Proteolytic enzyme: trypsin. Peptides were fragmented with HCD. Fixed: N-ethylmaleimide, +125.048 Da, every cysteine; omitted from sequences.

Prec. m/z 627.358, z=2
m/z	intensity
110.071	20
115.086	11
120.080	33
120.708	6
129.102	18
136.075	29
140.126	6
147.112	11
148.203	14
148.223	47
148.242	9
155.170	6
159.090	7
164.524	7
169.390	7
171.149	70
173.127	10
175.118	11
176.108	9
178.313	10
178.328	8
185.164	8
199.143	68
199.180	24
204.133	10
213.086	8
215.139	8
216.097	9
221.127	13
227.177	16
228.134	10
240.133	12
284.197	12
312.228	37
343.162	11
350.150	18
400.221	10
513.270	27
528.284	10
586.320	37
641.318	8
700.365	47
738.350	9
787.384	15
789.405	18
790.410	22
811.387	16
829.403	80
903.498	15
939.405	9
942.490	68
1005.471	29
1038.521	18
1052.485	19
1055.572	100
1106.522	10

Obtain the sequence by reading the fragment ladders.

For precursor m/z 627.358 and charge 2+: neutral mass 1252.701 Da.

y ladder, read from the C-terminal end, beginning with water plus a proton (19.018):
y1 147.112: +128.094 = K
y2 204.133: +57.021 = G
y(n) 586.320: +382.187 = a stretch of undetermined residues
y(n) 700.365: +114.045 = N
y(n) 829.403: +129.038 = E
y(n) 942.490: +113.087 = L/I
y(n) 1055.572: +113.082 = L/I
The gap from the last y ion to the whole peptide (MH+) is 198.14, which corresponds to perhaps V + V

For the b series, read from the N-terminus and start from a proton (1.007):
b2 199.143: +198.136 = perhaps V + V
b3 312.228: +113.085 = L/I

That gives [gap 198.136]LLEN[gap 382.187]GK; these steps do not settle the rest. L is written for L/I.

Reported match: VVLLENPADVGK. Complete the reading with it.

198.136: VV, 198.137 by calculation
382.187: PADV, 382.185 by calculation
Whole peptide: calculated 1252.703 Da, measured 1252.701.

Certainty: very strong, 99%
Fragment assignments:
| m/z | ion |
|---|---|
| 129.102 | y1-H2O |
| 147.112 | y1 |
| 171.149 | a2 |
| 199.143 | b2 |
| 199.180 | int(LL-CO) |
| 204.133 | y2 |
| 227.177 | int(LL) |
| 312.228 | b3 |
| 343.162 | int(ADVG) |
| 400.221 | y4-H2O |
| 528.284 | y10++ |
| 586.320 | y6 |
| 700.365 | y7 |
| 811.387 | y8-H2O |
| 829.403 | y8 |
| 942.490 | y9 |
| 1055.572 | y10 |